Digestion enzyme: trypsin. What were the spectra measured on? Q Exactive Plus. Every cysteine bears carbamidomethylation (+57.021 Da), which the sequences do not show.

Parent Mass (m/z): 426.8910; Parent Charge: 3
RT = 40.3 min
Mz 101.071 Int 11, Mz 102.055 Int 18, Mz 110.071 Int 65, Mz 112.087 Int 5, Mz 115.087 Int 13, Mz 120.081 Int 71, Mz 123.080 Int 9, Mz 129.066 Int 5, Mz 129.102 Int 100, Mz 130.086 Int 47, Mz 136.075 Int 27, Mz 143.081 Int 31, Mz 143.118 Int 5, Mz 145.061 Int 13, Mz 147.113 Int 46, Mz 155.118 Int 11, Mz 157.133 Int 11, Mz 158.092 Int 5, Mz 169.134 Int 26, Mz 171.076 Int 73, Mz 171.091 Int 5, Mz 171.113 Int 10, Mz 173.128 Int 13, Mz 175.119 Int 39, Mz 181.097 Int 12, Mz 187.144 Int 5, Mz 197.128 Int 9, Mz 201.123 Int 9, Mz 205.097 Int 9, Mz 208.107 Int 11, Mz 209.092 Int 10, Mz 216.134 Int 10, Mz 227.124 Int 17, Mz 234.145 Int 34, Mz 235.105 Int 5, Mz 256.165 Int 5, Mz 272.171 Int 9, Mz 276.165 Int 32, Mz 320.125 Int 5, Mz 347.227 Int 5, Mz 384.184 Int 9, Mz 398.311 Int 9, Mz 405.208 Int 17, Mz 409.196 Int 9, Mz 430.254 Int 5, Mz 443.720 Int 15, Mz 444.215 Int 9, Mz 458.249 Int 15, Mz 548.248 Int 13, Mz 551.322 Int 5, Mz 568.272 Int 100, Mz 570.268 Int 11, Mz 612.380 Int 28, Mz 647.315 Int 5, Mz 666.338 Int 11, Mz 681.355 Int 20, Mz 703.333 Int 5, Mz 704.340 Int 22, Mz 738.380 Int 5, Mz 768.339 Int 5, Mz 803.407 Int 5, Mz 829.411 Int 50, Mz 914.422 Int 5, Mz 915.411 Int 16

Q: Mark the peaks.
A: 101.071 [a1], 110.071 [imm(H)], 120.081 [imm(F)], 129.102 [y1-H2O], 130.086 [y1-NH3], 147.113 [y1], 208.107 [b2-H2O], 209.092 [b2-NH3], 216.134 [y2-H2O], 234.145 [y2], 276.165 [y5++], 320.125 [int(N[+0.9840]GF)], 347.227 [y3], 384.184 [b7-H2O++], 458.249 [b4-H2O], 551.322 [y5], 666.338 [y6], 768.339 [b7-NH3], 803.407 [y7], 914.422 [b8-H2O], 915.411 [b8-NH3]

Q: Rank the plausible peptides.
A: QPIHHN[+0.9840]GFISK (secure)

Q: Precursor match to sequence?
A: That is an error of -0.4 ppm, since the calculated m/z is 426.8912.

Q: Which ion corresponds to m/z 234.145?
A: m/z 234.145 is due to y2, that is, the last 2 residues (SK), charge 1+.

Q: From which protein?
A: DmX-like protein 2 (Dmxl2, Q8BPN8), residues 1089 to 1099.

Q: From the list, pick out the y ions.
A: y1, y2, y3, y5, y6 and y7.